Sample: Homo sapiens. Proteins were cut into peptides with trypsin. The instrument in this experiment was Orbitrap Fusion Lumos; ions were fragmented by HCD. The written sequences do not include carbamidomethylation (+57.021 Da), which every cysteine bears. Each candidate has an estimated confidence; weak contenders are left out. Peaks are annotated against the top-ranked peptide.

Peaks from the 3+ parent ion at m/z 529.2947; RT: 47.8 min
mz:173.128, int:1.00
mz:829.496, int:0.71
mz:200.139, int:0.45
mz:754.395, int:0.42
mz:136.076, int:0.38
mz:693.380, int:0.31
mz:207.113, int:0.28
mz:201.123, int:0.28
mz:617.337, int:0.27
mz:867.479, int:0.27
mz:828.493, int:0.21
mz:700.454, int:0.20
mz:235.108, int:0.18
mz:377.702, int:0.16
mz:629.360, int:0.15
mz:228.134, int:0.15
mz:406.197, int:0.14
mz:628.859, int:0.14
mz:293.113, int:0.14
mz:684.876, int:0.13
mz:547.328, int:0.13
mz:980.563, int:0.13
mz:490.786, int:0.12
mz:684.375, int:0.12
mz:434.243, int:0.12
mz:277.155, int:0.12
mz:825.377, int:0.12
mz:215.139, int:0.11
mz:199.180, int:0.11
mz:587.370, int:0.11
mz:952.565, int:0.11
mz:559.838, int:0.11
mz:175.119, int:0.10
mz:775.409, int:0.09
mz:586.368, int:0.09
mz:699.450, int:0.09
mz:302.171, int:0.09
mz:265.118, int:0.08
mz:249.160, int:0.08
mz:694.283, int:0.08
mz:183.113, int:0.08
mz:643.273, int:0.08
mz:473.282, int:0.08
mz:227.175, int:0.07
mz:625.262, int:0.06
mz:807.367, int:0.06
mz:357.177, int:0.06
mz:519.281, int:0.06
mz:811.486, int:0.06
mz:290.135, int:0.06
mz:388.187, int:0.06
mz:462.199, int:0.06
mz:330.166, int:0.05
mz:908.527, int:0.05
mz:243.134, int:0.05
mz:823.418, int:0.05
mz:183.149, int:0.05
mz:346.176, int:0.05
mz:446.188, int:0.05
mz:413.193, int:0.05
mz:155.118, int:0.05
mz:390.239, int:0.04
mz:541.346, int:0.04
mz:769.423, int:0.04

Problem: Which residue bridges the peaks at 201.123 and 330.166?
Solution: With a residue mass of 129.043, glutamate (E) matches the gap of 129.043.

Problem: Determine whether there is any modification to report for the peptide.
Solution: No, there is none to report.

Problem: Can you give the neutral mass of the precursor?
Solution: Neutral mass = 3 × (m/z − 1.00728) = 1584.862 Da.

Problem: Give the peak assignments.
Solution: y1 +R 175.12, y5 617.34, y6 +H 754.40, y6^2 377.70, y7 +L 867.48, y7^2 434.24, y8 +L 980.56, y8^2 490.79, y9^2 +L 547.33, y10^2 +Y 628.86, y11^2 +E 693.38, b2 +SL 201.12, b3 +E 330.17, y11-18^2 684.38, b2-18 183.11, a2 173.13, a3 302.17, internal LL-28 199.18, internal LE-28 215.14, internal LL 227.18, internal LE 243.13, internal YL-28 249.16, internal EY-28 265.12, internal YL 277.16, internal EY 293.11, internal LEY-18 388.19, internal YLL 390.24, internal LEY 406.20, internal LEYL 519.28, immonium Y 136.08, y10^2 13C 629.36, y11-18^2 13C 684.88

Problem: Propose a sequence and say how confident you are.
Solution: SLEYLLLHSNQLR
Reliability: almost certain

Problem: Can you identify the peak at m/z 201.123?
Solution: m/z 201.123 = b2; the first 2 residues (SL), charge 1+.

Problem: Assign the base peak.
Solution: The ion a2 accounts for m/z 173.128: the first 2 residues (SL), charge 1+, minus CO.

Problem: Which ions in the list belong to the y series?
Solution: y1, y5, y6, y7, y8, y9, y10 and y11.

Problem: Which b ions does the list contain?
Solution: b2 and b3.